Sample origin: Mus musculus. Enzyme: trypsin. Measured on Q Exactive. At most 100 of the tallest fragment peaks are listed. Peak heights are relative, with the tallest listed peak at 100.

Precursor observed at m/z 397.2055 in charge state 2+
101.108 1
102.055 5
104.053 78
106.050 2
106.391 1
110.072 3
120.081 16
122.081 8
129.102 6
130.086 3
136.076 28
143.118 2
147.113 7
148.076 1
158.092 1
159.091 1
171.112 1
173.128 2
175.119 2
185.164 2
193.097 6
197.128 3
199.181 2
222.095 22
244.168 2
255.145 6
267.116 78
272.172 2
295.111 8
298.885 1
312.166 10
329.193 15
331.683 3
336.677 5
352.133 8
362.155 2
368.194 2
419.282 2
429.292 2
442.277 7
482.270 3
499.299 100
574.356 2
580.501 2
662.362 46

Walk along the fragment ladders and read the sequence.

Precursor m/z 397.2055 at 2+ works out to 792.396 Da neutral mass.

y ladder (C-terminus first), start = water + proton (19.018):
y1 175.119: +156.101 = R
y2 272.172: +97.053 = P
y3 329.193: +57.021 = G
y4 442.277: +113.084 = L/I
y5 499.299: +57.022 = G
y6 662.362: +163.063 = Y
Gap from the last y ion to MH+: 131.04 = M

b series | from N-terminus | start H+ (1.007):
b2 295.111: +294.104 = a gap consistent with F + M(+15.99), or M + Y
b3 352.133: +57.022 = G

The spectrum matches MYGLGPR, whose calculated mass is 792.395 Da. The ladders do not distinguish L from I.

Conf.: high
What each peak is:
m/z 104.053: imm M
m/z 136.076: imm Y
m/z 143.118: GL-CO internal
m/z 158.092: y1-NH3
m/z 171.112: GL internal
m/z 175.119: y1
m/z 255.145: y2-NH3
m/z 267.116: a2
m/z 272.172: y2
m/z 295.111: b2
m/z 312.166: y3-NH3
m/z 329.193: y3
m/z 331.683: y6++
m/z 352.133: b3
m/z 442.277: y4
m/z 482.270: y5-NH3
m/z 499.299: y5
m/z 662.362: y6